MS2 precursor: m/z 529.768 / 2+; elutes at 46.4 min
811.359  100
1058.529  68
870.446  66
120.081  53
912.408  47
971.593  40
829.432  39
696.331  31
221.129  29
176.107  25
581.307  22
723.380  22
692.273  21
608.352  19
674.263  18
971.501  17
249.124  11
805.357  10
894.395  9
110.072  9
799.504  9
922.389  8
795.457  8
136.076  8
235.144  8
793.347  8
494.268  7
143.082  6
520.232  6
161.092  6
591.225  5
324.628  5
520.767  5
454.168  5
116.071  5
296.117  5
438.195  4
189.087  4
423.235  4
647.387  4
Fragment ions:
- Imm-F, 120.081
- a2, 161.092
- b2, 189.087
- prec-18^2, 520.767
- y5, 608.352
- y6, 723.380
- y7, 870.446
- y8, 971.501
- prec, 1058.529
Plausible peptides:
#1 STFDFRTGK, probability 99%
Mods: none
Formula: C47H71N13O15
Calculated monoisotopic mass: 1057.5193 Da
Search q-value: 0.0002
Protein match: Methyl-CpG-binding domain protein 3 (MBD3, O95983)
Location: 60-68
Measured neutral mass: 1057.521 Da
Order not shown by the fragments: F5-K9
Likely interfering peptide: FTDDSARTF (2+, m/z 530.24): b2 249.124, y3 423.235, y5 581.307, y6 696.331, b7 793.347, y7 811.359, b8 894.395, y8 912.408

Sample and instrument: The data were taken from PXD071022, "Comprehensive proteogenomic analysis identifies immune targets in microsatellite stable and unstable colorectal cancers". The sample analysed here came from Homo sapiens. Experimental condition: material: primary tumor tissue (colon); clinical group: gastrointestinal stromal tumor; extract: HLA class I peptides (W6/32 immunoprecipitation). Undigested sample; no protease applied. MS instrument: Orbitrap Ascend.